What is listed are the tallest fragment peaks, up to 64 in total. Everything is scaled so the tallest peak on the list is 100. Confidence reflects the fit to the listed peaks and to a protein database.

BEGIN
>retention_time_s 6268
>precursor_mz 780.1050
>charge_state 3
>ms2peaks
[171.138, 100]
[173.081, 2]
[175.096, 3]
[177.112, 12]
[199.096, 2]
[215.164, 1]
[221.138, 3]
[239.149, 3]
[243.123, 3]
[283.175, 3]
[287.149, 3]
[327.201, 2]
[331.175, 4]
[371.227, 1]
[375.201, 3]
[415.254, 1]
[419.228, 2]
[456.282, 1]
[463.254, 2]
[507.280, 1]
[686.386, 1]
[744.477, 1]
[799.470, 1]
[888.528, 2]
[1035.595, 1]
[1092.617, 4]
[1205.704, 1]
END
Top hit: (+57.02)-ITALFTIGC(+57.02)VLGFGSPFLIVR (speculative, 35%)
Precursor neutral mass: 2337.293 Da
Fragment annotation: 744.48 is y6, 888.53 is y8 +GS, 1035.60 is y9 +F, 1092.62 is y10 +G, 1205.70 is y11 +L, 456.28 is b4, 686.39 is b6-H2O, 799.47 is b7-H2O

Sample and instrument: Organism: Drosophila melanogaster. Protein cleavage by trypsin. Instrument used: Orbitrap Eclipse. Fragmentation used: HCD.